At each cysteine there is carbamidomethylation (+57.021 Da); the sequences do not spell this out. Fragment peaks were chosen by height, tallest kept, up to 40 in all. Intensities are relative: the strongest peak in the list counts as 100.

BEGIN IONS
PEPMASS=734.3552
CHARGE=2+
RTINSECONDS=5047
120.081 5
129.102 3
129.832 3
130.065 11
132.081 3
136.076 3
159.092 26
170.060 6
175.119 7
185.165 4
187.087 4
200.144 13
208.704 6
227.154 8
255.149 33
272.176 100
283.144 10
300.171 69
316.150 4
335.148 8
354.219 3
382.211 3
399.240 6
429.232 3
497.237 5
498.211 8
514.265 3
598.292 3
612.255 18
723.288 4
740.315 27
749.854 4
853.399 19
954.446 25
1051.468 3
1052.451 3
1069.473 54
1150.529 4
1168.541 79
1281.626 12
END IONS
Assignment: WLVDTLQNYCR, probability 99%
Modified residues: only the fixed ones | Molecular formula: C65H98N18O19S | Calculated monoisotopic mass: 1466.6976 Da | Matched intensity: 79% | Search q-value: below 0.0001
Peak assignments: 136.076 = Imm-Y; 159.092 = Imm-W; 175.119 = y1; 272.176 = a2; 300.171 = b2; 316.150 = internal VDT; 335.148 = y2; 399.240 = b3; 429.232 = internal LVDT; 498.211 = y3; 514.265 = b4; 612.255 = y4; 723.288 = y5-17; 740.315 = y5; 853.399 = y6; 954.446 = y7; 1051.468 = y8-18; 1052.451 = y8-17; 1069.473 = y8; 1150.529 = y9-18; 1168.541 = y9; 1281.626 = y10

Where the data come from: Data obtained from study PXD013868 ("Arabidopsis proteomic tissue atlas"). Sample organism: Arabidopsis thaliana. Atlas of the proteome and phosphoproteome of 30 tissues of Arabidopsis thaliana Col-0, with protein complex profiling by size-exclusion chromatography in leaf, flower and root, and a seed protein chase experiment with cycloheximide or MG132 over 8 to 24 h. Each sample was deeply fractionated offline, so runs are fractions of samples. Sample details: strain: Columbia-0; genotype: wild type. Digestion protease: trypsin. The instrument was Q Exactive HF, and the fragmentation method was HCD.